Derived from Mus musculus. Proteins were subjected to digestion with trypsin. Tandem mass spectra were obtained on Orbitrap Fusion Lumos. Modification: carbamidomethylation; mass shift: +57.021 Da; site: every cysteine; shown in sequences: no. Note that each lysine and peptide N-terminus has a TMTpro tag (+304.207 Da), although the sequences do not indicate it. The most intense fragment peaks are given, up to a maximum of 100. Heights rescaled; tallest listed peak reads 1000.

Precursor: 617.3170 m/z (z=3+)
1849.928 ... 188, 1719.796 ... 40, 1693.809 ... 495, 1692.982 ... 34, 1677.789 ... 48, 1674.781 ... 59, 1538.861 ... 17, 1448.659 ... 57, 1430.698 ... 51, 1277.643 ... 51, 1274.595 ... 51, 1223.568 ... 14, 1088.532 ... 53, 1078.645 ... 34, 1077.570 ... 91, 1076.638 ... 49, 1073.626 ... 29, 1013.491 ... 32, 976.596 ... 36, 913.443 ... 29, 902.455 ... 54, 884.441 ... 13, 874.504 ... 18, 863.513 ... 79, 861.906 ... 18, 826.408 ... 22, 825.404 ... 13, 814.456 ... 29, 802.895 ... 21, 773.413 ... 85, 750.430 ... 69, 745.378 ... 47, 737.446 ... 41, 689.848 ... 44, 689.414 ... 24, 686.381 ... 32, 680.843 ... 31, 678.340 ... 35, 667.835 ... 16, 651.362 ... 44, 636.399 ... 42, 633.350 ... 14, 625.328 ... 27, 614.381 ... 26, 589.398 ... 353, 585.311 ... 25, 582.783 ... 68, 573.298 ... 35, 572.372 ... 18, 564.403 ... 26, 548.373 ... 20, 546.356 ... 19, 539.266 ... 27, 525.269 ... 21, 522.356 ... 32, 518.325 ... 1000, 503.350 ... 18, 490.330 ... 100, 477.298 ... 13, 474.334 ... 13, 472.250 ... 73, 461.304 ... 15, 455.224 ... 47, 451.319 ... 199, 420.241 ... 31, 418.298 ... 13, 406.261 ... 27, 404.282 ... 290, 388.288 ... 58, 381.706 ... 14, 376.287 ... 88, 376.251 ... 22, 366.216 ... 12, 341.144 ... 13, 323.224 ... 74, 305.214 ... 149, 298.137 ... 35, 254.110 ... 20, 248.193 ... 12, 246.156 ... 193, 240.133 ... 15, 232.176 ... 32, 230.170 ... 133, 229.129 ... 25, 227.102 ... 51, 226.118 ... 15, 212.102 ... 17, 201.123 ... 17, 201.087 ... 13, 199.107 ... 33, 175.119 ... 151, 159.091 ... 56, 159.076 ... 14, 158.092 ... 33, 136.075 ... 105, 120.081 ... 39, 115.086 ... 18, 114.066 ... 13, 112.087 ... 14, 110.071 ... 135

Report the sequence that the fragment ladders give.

The uncharged mass of the precursor at m/z 617.3170 (3+) is 1848.929 Da.

Stepping through the y ions from the C-terminus, beginning from water plus a proton (19.018):
y1 175.119: +156.101 = R
y2 246.156: +71.037 = A
y4 472.250: +226.094 = a gap that fits E + P (order open)
y5 573.298: +101.048 = T
y6 686.381: +113.083 = L/I
y7 773.413: +87.032 = S
y8 902.455: +129.042 = E
y9 1088.532: +186.077 = W
y? 1274.595: +186.063 = a gap that fits W, or A + D, or E + G (order open)
y? 1430.698: +156.103 = R
End of the y ladder to MH+: 419.24 = D with the terminal +304.21

b ions: N-terminus first, starting mass one proton (1.007):
b1 420.241: +419.234 = D with the terminal +304.21
b? 1277.643: +857.402 = a stretch of undetermined residues

Partial sequence: DR[186.063]WESLT[226.094]AR. L = Leu or Ile.

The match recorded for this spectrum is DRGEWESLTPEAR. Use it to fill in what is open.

The gap of 186.063 is GE, calculated 186.064.
The gap of 226.094 is PE, calculated 226.095.
Whole peptide: calculated 1848.929 Da, measured 1848.929.

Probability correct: 99%
Peak identities:
112.087  Imm-R-NH3
158.092  y1-NH3
159.091  Imm-W
175.119  y1
229.129  y2-NH3
246.156  y2
298.137  internal PEA
305.214  whole tag
381.706  b4++
420.241  b1
455.224  y4-NH3
472.250  y4
539.266  b6++
573.298  y5
582.783  b7++
680.843  b9-H2O++
686.381  y6
689.848  b9++
745.378  b4-NH3
773.413  y7
802.895  b11++
884.441  y8-H2O
902.455  y8
1088.532  y9
1274.595  y11
1277.643  b8
1430.698  y12
1849.928  parent